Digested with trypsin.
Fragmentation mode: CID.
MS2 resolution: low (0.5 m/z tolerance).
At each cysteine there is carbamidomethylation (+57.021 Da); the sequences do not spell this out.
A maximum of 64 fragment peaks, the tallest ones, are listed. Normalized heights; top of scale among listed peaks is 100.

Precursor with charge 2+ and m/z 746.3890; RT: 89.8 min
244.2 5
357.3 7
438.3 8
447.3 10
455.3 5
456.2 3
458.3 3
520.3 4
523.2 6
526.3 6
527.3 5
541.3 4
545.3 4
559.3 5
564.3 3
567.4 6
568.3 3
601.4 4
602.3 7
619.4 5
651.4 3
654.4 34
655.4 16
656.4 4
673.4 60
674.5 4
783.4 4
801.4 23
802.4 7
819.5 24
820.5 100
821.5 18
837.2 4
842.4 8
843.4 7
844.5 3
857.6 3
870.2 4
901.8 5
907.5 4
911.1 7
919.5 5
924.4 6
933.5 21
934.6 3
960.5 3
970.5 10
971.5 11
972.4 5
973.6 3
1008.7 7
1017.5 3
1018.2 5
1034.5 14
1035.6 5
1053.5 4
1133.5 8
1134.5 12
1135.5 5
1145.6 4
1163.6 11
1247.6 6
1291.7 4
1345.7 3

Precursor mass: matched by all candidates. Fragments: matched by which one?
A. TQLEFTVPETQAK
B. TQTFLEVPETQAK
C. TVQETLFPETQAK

Result: C, TVQETLFPETQAK.

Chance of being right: 99%
Labelled peaks: 447.3 y4, 458.3 b4, 541.3 b5-H2O, 654.4 b6-H2O, 673.4 y6, 674.5 y6 isotope, 801.4 b7-H2O, 819.5 b7, 820.5 y7, 821.5 y7 isotope, 933.5 y8, 934.6 y8 isotope, 1034.5 y9, 1035.6 y9 isotope, 1145.6 y10-H2O, 1163.6 y10, 1291.7 y11, 1345.7 b12